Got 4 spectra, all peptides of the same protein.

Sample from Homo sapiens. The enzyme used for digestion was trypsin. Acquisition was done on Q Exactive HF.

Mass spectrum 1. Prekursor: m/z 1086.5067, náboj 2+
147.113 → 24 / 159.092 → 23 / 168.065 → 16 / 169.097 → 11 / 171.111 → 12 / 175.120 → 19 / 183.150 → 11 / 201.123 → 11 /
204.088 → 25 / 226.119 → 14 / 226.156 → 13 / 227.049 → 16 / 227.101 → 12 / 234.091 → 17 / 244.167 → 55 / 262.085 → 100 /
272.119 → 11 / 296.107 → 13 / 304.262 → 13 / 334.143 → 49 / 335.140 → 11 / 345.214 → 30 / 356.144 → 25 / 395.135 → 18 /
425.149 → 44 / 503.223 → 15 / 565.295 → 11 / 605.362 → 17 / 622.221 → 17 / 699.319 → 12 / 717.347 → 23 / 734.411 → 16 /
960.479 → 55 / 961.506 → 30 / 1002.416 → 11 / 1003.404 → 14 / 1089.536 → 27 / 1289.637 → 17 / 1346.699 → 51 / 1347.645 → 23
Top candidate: TC(+57.02)YASGWGSIEPEEFLTPK
Reliability: confident
Labelled peaks:
  147.113 y1
  159.092 immonium W
  201.123 int(SI)
  226.156 y2-H2O
  227.101 int(EP)
  234.091 a2
  244.167 y2
  262.085 b2
  345.214 y3
  356.144 int(EPE)
  395.135 int(C(+57.02)YA)
  425.149 b3
  605.362 y5
  622.221 b6-H2O
  717.347 int(PEEFLT)
  734.411 y6
  1089.536 y9
  1289.637 y11
  1346.699 y12

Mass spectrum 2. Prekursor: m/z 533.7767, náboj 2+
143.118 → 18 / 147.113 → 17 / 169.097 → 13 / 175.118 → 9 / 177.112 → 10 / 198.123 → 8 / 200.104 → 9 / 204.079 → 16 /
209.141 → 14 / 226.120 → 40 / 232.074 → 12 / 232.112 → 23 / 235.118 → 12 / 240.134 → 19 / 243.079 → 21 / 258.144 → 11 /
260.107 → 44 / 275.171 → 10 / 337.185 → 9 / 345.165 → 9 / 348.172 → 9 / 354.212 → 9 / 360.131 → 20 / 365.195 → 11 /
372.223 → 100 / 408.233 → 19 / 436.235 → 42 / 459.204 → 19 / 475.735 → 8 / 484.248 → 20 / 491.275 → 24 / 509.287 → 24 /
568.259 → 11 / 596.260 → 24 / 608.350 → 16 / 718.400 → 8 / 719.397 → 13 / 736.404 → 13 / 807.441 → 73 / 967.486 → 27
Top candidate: VC(+57.02)AQVHPQK
Reliability: confident
Labelled peaks:
  147.113 y1
  198.123 int(PQ-CO)
  200.104 int(AQ)
  204.079 int(C(+57.02)A-CO)
  226.120 int(PQ)
  232.074 int(C(+57.02)A)
  232.112 a2
  235.118 int(HP)
  258.144 y2-NH3
  260.107 b2
  275.171 y2
  348.172 b6²⁺
  354.212 y3-H2O
  360.131 int(C(+57.02)AQ)
  365.195 int(QVH)
  372.223 y3
  459.204 b4
  475.735 y8-NH3²⁺
  484.248 y8²⁺
  491.275 y4-H2O
  509.287 y4
  608.350 y5
  719.397 y6-NH3
  736.404 y6
  807.441 y7
  967.486 y8

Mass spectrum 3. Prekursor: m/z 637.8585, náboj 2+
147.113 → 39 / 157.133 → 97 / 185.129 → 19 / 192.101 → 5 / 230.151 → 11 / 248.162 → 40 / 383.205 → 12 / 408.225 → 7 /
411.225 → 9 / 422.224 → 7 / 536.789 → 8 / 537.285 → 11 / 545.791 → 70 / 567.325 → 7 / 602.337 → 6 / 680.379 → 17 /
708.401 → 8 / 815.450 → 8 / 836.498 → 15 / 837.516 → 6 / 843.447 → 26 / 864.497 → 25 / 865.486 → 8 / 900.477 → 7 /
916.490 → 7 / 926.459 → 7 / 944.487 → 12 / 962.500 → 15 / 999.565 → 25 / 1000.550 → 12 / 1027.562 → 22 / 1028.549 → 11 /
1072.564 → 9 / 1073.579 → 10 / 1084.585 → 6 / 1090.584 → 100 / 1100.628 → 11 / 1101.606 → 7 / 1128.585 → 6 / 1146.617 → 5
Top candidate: ALPERPSLYTK
Reliability: confident
Labelled peaks:
  147.113 y1
  157.133 a2
  185.129 b2
  230.151 y2-H2O
  248.162 y2
  383.205 int(PER)
  411.225 b4
  536.789 y9-H2O²⁺
  537.285 y9-NH3²⁺
  545.791 y9²⁺
  567.325 b5
  602.337 y10²⁺
  708.401 y6
  836.498 a8
  864.497 b8
  999.565 a9
  1027.562 b9
  1072.564 y9-H2O
  1073.579 y9-NH3
  1090.584 y9
  1128.585 b10

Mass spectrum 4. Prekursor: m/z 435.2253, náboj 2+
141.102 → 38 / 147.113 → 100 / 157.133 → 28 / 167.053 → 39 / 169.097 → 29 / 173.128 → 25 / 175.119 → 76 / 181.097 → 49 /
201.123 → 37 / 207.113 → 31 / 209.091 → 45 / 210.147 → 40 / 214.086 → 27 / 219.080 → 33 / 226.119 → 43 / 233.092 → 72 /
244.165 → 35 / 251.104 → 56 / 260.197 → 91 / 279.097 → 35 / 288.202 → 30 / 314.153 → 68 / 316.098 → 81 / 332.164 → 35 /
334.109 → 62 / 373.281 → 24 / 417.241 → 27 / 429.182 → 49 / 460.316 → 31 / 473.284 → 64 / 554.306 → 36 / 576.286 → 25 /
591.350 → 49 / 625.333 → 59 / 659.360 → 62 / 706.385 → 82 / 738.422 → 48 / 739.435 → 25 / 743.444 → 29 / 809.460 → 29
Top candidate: YDMSLLK
Reliability: confident
Labelled peaks:
  147.113 y1
  251.104 a2
  260.197 y2
  279.097 b2
  314.153 int(MSL-H2O)
  316.098 int(DMS-H2O)
  332.164 int(MSL)
  334.109 int(DMS)
  373.281 y3
  460.316 y4
  591.350 y5
  706.385 y6

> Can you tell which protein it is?
Prostate-specific antigen (KLK3, P07288).

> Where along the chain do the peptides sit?
YDMSLLK (101-107), TCYASGWGSIEPEEFLTPK (151-169), VCAQVHPQK (183-191), ALPERPSLYTK (235-245).

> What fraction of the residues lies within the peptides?
18% of the sequence (46 out of 261 residues).